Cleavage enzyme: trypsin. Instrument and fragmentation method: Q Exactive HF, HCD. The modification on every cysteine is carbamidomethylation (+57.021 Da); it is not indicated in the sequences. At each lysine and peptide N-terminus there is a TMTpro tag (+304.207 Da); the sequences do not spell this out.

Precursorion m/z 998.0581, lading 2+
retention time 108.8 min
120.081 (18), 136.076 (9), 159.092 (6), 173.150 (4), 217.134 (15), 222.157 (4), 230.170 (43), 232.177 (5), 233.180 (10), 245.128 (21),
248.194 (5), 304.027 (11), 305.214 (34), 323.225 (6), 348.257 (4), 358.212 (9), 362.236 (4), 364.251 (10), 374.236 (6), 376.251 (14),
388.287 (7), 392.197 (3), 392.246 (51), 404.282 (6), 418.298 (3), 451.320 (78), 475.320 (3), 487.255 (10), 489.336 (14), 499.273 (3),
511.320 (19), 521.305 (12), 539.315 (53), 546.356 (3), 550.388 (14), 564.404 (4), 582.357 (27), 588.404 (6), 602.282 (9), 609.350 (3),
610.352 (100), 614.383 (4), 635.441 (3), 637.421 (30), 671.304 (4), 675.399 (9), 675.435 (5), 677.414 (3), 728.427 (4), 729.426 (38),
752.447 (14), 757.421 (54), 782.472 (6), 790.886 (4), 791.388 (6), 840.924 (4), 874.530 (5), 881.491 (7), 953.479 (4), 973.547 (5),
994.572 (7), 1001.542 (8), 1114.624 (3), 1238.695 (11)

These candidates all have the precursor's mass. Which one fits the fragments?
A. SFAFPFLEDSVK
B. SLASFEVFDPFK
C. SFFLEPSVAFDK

A fits best. Matching the b and y ions to the spectrum gives 13 for A, 2 for B and 3 for C.

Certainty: confident
Peak assignments: b3 (610.352) | y1 (451.320) | b4 (757.421) | b2 (539.315) | b1 (392.246) | a4 (729.426) | tag ion (305.214) | y3 (637.421) | a3 (582.357) | int(FP) (245.128) | a2 (511.320) | immonium F (120.081) | int(FP-CO) (217.134) | y4 (752.447) | y2 (550.388) | b2-H2O (521.305) | y8 (1238.695) | a1 (364.251) | int(PFLE) (487.255) | int(PFLED) (602.282) | int(PFL) (358.212) | b6 (1001.542) | y5 (881.491) | y6 (994.572) | a6 (973.547) | int(FPF) (392.197) | b7 (1114.624)